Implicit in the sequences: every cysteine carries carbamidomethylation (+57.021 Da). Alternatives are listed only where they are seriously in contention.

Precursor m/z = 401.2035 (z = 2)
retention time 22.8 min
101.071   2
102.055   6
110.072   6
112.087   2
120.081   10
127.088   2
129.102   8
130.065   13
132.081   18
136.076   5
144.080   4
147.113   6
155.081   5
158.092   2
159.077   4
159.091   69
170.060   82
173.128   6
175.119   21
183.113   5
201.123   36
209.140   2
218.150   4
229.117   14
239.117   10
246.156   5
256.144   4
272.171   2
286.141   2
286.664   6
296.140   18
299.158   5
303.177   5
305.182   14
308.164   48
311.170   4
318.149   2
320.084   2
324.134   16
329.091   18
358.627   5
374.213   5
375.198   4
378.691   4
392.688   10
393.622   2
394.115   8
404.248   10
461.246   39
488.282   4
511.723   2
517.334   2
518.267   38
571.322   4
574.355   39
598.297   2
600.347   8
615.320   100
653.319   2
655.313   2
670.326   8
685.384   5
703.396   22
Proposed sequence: WPGSAQR (prob. 99%)
Molecular formula: C35H52N12O10; Intensity explained: 44%; Backbone bonds with an ion: 6 of 6; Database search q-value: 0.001; Protein match: PDI family protein (BN1205_066780, B9PMI4); Taxon: Toxoplasma gondii; Precursor neutral mass: 800.392 Da; Order taken from the database: none
Fragment ions: 101.071 is imm. Q, 112.087 is imm. R-NH3, 127.088 is PG-CO internal, 155.081 is PG internal, 158.092 is y1-NH3, 159.077 is SA internal, 159.091 is imm. W, 175.119 is y1, 256.144 is a2, 299.158 is y6-H2O(2+), 303.177 is y2, 308.164 is y6(2+), 374.213 is y3, 392.688 is precursor-NH3(2+), 461.246 is y4, 518.267 is y5, 598.297 is y6-NH3, 615.320 is y6

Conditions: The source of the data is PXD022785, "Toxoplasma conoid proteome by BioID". The sample under study is from Toxoplasma gondii RH. Conditions of this sample: strain: RH Δku80 TATi; material: tachyzoites; treatment: biotin; dose: 150 µM; time: 24 h; medium: ED1 medium in human foreskin fibroblasts; extract: streptavidin pulldown. Cleaved with trypsin. The instrument was Q Exactive.